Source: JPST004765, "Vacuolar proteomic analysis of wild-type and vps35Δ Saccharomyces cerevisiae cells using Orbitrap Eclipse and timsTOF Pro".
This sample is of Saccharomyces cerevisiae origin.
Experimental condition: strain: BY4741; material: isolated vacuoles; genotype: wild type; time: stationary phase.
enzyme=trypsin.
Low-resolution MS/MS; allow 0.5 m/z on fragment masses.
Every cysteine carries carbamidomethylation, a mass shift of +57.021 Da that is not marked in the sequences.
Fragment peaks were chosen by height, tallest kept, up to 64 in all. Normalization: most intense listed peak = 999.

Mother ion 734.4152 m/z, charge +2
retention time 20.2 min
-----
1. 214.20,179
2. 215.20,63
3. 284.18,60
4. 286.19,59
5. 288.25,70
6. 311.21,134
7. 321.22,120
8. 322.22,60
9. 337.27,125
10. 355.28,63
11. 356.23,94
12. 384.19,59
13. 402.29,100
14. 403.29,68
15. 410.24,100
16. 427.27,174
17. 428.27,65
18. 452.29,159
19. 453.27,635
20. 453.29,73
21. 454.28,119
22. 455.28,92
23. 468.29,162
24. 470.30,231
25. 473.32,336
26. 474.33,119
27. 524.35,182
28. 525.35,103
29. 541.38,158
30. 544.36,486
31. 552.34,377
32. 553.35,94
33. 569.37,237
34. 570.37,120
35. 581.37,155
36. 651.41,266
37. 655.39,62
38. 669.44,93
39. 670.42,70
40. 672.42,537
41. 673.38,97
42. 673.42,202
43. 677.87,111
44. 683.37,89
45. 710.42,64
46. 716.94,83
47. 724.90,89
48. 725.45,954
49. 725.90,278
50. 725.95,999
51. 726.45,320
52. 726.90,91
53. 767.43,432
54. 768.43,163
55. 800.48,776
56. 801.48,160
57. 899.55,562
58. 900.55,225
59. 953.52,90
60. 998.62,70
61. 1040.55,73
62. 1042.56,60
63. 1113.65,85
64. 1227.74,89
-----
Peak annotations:
288.25,y2
402.29,y3
473.32,y4
544.36,y5
672.42,y6
800.48,y7
899.55,y8
998.62,y9
1113.65,y10
355.28,b3
470.30,b4
569.37,b5
384.19,y3-H2O
655.39,y6-NH3
337.27,b3-H2O
452.29,b4-H2O
453.27,b4-NH3
552.34,b5-NH3
651.41,b6-NH3
214.20,a2
541.38,a5
725.45,prec-H2O++
474.33,y4 13C
553.35,b5-NH3 13C
570.37,b5 13C
673.38,y6 13C
801.48,y7 13C
900.55,y8 13C
Call: QILDVVQQAANLR
Estimated confidence: 0.99
Chemical formula: C63H110N20O20; Mass error: -3.2 ppm; Share of listed intensity explained: 58%; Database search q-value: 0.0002; Protein: 13 kDa ribonucleoprotein-associated protein (SNU13, P39990); Protein positions: 19-31; Species: Saccharomyces cerevisiae; Precursor neutral mass: 1466.816 Da; Cleavage: one end was not made by the enzyme; Order taken from the database: Q1-L3, L12-R13